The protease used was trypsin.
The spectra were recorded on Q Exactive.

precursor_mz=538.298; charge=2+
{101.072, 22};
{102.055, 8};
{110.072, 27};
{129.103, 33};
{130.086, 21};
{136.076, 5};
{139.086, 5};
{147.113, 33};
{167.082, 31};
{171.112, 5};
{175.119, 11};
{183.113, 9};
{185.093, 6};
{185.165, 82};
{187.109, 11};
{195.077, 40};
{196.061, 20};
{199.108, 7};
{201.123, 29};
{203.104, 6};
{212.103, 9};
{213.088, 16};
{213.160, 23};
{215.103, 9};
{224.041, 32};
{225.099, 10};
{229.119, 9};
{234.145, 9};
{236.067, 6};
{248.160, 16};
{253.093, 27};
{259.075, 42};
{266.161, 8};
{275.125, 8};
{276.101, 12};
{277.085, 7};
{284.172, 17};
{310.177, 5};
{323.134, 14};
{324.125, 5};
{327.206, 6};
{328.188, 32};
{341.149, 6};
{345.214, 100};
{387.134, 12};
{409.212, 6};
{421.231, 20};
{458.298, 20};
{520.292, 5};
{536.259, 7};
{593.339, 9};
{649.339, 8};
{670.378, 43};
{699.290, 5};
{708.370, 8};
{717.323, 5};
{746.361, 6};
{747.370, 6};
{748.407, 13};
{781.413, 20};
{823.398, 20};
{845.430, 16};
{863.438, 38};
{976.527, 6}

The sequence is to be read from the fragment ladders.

The precursor, m/z 538.298 with charge state 2+, has neutral mass 1074.581 Da.

The y ladder begins at 19.018 (water plus a proton) and is read from the C-terminus:
y1 147.113: +128.095 = K
y2 284.172: +137.059 = H
y3 421.231: +137.059 = H
y4 536.259: +115.028 = D
y5 649.339: +113.080 = L/I
y6 748.407: +99.068 = V
y7 863.438: +115.031 = D
y8 976.527: +113.089 = L/I
MH+ minus the last y ion: 99.06 = V

b series, reading in from the N-terminus, initial value a proton (1.007):
b2 213.160: +212.153 = tentatively L/I + V, order unknown
b3 328.188: +115.028 = D

Spectrum assigned to VLDVLDHHK (calc. 1074.582 Da). The mass differences alone cannot distinguish L from I.

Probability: 99%
Assigned peaks: y1 (147.113) | y2 (284.172) | y3 (421.231) | y4 (536.259) | y5 (649.339) | y6 (748.407) | y7 (863.438) | y8 (976.527) | b2 (213.160) | b3 (328.188) | y1-H2O (129.103) | y1-NH3 (130.086) | y2-H2O (266.161) | y7-H2O (845.430) | b3-H2O (310.177) | a2 (185.165) | immonium H (110.072)